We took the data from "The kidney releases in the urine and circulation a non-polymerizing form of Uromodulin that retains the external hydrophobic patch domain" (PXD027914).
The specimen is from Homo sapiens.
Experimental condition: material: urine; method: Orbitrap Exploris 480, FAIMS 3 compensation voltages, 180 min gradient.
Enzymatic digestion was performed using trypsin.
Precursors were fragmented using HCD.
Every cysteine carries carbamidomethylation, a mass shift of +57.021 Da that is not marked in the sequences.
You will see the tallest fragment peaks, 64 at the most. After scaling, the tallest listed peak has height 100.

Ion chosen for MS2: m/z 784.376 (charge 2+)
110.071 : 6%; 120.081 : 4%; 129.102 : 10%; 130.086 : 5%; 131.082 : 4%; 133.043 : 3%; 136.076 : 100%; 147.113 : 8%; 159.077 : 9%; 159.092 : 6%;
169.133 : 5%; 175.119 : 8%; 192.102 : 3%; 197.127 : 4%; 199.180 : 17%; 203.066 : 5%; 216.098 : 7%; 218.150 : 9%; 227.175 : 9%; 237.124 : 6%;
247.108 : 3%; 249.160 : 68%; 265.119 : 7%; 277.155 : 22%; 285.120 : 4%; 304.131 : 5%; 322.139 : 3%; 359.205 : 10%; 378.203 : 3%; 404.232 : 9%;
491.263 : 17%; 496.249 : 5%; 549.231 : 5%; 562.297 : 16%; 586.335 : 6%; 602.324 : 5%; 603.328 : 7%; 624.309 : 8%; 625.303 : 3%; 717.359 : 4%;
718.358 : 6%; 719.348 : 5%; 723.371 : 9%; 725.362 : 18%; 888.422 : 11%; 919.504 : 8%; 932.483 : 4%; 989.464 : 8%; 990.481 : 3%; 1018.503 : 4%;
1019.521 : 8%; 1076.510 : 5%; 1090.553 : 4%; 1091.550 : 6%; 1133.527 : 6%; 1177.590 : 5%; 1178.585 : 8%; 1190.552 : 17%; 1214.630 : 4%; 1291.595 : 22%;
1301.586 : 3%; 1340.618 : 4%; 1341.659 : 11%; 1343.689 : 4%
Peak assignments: 147.113 (y1); 218.150 (y2); 404.232 (y3); 491.263 (y4); 562.297 (y5); 725.362 (y6); 888.422 (y7); 989.464 (y8); 1076.510 (y9); 1133.527 (y10); 1291.595 (y12); 277.155 (b2); 129.102 (y1-H2O); 130.086 (y1-NH3); 249.160 (a2); 131.082 (internal AS-CO); 159.077 (internal AS); 216.098 (internal ASG); 237.124 (internal TY-CO); 247.108 (internal TY-H2O); 265.119 (internal TY); 304.131 (internal YAS-H2O); 322.139 (internal YAS); 136.076 (immonium Y); 159.092 (immonium W)
Best match: IYASGSTYYASWAK (prob. 99%)
Modifications: none
Chemical formula: C74H102N16O22
Explained intensity: 62%
Bonds covered: 11 of 13
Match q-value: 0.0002
Cleavage: one end was not made by the enzyme